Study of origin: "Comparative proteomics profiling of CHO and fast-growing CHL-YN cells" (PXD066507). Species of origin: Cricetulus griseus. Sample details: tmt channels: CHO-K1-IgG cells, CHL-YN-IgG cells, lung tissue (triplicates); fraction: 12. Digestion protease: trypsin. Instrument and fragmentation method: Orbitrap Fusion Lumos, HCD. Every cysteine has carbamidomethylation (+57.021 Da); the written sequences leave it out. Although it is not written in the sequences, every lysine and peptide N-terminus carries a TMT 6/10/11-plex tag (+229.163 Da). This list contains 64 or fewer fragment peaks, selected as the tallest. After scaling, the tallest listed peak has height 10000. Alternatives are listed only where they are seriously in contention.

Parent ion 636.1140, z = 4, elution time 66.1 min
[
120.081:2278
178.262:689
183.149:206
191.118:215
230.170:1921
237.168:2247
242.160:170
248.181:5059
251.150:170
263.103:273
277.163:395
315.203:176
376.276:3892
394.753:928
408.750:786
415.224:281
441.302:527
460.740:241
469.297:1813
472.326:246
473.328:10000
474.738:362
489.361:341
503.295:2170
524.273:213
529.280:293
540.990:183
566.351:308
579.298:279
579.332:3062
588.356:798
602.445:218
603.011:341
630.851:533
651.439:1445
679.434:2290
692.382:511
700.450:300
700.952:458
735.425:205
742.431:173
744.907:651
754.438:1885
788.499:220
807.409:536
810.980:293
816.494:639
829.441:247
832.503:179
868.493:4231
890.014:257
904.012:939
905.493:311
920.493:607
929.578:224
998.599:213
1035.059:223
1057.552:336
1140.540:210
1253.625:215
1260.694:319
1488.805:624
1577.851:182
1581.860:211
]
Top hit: Q(-nh3)KPIHLSFDIDAFDPK - 35%
Fragment matches: {"y(1)": 376.276, "y(2)": 473.328, "y(2)(2+)": 237.168, "y(3)": 588.356, "y(4)": 735.425, "b(9)(2+)": 754.438, "b(9)(3+)": 503.295, "b(10)(2+)": 810.980, "b(10)(3+)": 540.990, "b(11)(2+)": 868.493, "b(11)(3+)": 579.332, "b(12)(2+)": 904.012, "b(12)(3+)": 603.011, "b(14)(2+)": 1035.059, "IH internal": 251.150, "FD internal": 263.103, "imm(F)": 120.081, "cleaved tag": 230.170}